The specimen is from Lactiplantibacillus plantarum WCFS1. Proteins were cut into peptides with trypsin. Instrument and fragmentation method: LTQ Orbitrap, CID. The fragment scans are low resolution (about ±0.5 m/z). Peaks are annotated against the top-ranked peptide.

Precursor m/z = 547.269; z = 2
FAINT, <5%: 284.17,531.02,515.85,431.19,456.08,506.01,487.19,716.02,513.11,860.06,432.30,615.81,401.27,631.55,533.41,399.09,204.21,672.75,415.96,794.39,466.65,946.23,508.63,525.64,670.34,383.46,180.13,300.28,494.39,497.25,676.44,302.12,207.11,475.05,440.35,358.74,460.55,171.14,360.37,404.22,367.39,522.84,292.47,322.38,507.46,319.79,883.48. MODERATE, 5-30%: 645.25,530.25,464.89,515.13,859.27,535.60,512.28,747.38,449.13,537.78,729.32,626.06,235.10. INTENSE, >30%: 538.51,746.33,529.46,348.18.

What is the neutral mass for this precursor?
1092.523 Da, where the mass equals 2 times (m/z − 1.00728).

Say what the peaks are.
- y2, 204.21
- y6, 645.25
- y7, 746.33
- y8, 859.27
- b2, 235.10
- b3, 348.18
- b4, 449.13
- y7-NH3, 729.32
- y9-H2O++, 464.89
- b4-H2O, 431.19
- parent-H2O++, 538.51
- y7 isotope, 747.38

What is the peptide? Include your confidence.
M(ox)SITVNNNGK
Reliability: very strong

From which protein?
Lipoprotein, FMN-binding protein (lp_1070, F9UMN8), residues 79 to 88.